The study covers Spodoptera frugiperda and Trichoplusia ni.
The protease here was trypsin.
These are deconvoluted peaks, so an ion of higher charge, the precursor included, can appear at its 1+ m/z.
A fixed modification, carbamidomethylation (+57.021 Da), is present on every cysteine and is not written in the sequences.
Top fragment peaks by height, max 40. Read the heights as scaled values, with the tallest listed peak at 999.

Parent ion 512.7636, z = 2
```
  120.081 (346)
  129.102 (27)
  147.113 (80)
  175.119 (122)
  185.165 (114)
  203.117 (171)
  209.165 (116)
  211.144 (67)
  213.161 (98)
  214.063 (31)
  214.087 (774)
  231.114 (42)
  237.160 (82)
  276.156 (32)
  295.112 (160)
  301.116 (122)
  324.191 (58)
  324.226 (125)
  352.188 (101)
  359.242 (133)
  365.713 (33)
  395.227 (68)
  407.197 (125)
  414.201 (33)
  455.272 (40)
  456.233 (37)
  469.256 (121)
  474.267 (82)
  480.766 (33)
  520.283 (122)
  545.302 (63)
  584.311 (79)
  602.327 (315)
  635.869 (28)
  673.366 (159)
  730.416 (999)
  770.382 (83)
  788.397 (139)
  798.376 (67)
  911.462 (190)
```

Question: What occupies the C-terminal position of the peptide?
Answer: Lysine [K].

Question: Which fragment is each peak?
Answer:
  147.113 y1
  276.156 y2
  407.197 y3
  520.283 y4
  730.416 y6
  365.713 y6²⁺
  295.112 b2
  129.102 y1-H2O
  231.114 b2-CH4SO
  480.766 precursor-CH4SO²⁺
  324.226 PLL internal
  455.272 PLLM internal
  584.311 PLLME internal
  120.081 immonium F

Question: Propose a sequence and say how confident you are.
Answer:
1) FM[Oxidation]PLLMEK [0.99]

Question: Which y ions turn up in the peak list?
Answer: y1, y2, y3, y4 and y6.

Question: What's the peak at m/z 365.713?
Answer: The ion observed at m/z 365.713 is y6²⁺. It represents the last 6 residues (PLLMEK), charge 2+.

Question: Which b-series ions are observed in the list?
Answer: b2.